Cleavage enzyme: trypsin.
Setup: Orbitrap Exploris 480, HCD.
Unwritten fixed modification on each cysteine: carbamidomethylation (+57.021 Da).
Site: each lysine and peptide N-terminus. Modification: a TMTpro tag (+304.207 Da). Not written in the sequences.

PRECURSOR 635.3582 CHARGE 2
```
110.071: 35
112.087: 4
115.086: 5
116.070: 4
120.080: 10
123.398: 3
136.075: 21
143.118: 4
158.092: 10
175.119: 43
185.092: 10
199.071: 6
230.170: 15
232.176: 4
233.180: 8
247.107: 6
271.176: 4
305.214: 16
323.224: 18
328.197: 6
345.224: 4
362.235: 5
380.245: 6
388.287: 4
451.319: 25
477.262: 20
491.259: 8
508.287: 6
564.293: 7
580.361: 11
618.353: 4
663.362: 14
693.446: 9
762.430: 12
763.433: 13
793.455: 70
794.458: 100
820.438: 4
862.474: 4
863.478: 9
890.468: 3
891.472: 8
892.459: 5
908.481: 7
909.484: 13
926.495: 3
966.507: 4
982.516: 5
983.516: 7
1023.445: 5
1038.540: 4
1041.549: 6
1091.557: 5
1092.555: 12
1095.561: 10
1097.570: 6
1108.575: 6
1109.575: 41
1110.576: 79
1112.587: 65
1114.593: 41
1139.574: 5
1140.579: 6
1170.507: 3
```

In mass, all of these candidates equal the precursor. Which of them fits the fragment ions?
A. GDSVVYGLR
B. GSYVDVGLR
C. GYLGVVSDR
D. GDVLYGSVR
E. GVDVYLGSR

Select A (GDSVVYGLR).

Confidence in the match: secure
Fragment matches: 112.087 -> Imm-R-17 | 136.075 -> Imm-Y | 158.092 -> y1-17 | 175.119 -> y1 | 271.176 -> y2-17 | 305.214 -> intact tag | 328.197 -> y3-17 | 345.224 -> y3 | 362.235 -> b1 | 477.262 -> b2 | 491.259 -> y4-17 | 508.287 -> y4 | 564.293 -> b3 | 663.362 -> b4 | 762.430 -> b5 | 793.455 -> y7 | 890.468 -> y8-18 | 908.481 -> y8 | 982.516 -> b7